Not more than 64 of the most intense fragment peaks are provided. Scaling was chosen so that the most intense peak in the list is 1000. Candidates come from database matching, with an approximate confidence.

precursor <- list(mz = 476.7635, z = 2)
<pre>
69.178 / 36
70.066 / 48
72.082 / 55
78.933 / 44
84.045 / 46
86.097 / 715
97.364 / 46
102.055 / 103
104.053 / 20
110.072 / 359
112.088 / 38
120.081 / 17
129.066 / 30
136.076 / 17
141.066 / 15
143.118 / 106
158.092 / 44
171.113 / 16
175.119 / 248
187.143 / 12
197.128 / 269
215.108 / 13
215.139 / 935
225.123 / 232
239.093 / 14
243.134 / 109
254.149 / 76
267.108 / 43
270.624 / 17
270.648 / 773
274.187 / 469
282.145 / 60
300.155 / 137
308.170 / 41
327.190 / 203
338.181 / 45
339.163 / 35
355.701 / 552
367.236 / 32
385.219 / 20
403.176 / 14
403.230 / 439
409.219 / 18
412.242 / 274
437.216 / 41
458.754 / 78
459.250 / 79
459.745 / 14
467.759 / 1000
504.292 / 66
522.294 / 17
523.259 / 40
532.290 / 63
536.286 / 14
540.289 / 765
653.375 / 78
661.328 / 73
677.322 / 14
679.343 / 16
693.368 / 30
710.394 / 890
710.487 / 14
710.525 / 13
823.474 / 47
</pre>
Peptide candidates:
1. ELGLHEVR, probability 99%
Precursor mass error: -1.4 ppm
Share of listed intensity explained: 89%
Bond coverage: 7 of 7
From protein: Large ribosomal subunit protein bL9 (rplI, A1B0F6)
Residues: 122-129
Taxon: Paracoccus denitrificans
Residues whose order the peaks leave open: none
Identified fragments:
m/z 72.082: imm. V
m/z 84.045: imm. E-H2O
m/z 86.097: imm. L/I
m/z 102.055: a1
m/z 110.072: imm. H
m/z 112.088: imm. R-NH3
m/z 143.118: internal LG-CO
m/z 158.092: y1-NH3
m/z 171.113: internal LG
m/z 175.119: y1
m/z 215.139: a2
m/z 225.123: b2-H2O
m/z 243.134: b2
m/z 267.108: internal HE
m/z 270.648: y4++
m/z 274.187: y2
m/z 282.145: b3-H2O
m/z 300.155: b3
m/z 308.170: internal GLH
m/z 327.190: y5++
m/z 355.701: y6++
m/z 385.219: y3-H2O
m/z 403.230: y3
m/z 412.242: y7++
m/z 437.216: internal GLHE
m/z 467.759: parent-H2O++
m/z 523.259: y4-NH3
m/z 532.290: b5-H2O
m/z 540.289: y4
m/z 653.375: y5
m/z 661.328: b6-H2O
m/z 679.343: b6
m/z 693.368: y6-NH3
m/z 710.394: y6
m/z 823.474: y7

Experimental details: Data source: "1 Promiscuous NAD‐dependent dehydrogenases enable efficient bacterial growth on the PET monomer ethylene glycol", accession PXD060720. The sample was taken from Paracoccus denitrificans SD1. Recorded for this sample: material: cells. Cleaved with trypsin. Spectra were acquired by HCD fragmentation; the instrument was Orbitrap Exploris 480.